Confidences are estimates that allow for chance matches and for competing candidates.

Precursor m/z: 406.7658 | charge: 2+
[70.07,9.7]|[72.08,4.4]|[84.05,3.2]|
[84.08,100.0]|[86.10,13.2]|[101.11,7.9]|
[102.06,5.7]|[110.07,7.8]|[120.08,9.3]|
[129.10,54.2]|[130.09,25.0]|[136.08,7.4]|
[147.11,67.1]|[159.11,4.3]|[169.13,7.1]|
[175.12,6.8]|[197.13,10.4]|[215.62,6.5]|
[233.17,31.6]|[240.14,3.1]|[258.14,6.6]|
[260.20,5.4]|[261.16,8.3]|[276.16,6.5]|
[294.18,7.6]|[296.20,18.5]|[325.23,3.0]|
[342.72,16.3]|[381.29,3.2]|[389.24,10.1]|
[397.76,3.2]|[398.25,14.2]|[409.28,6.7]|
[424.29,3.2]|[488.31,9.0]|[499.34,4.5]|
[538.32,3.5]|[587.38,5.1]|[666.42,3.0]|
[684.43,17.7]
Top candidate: KPVVIEK 0.99
PTMs: none
Monoisotopic mass: 811.5167 Da
Share of listed intensity explained: 80%
Bonds covered: 6 of 6
Protein match: Peptidyl-prolyl cis-trans isomerase (Esi_0042_0094, D7G0Y5)
Location: 254-260
Protein's organism: Ectocarpus siliculosus
Order taken from the database: none
Matched peaks: 147.11 y1, 276.16 y2, 389.24 y3, 488.31 y4, 587.38 y5, 684.43 y6, 342.72 y6^2, 325.23 b3, 424.29 b4, 666.42 b6, 129.10 y1-H2O, 130.09 y1-NH3, 258.14 y2-H2O, 101.11 a1, 397.76 precursor-H2O^2, 398.25 precursor-NH3^2, 169.13 int. PV-CO, 197.13 int. PV, 296.20 int. PVV, 409.28 int. PVVI, 538.32 int. PVVIE, 70.07 imm P, 72.08 imm V, 84.05 imm E-H2O, 84.08 imm K-NH3, 86.10 imm L/I, 102.06 imm E

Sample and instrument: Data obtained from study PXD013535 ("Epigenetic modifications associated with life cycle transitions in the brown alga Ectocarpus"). Sample source (organism): Ectocarpus siliculosus. The sample: strain: Ec32; material: histones from isolated nuclei; extract: acid-extracted histones, SDS-PAGE gel band, protease digest. Cleavage enzyme: trypsin. Instrument: Q Exactive HF-X; fragmentation: HCD.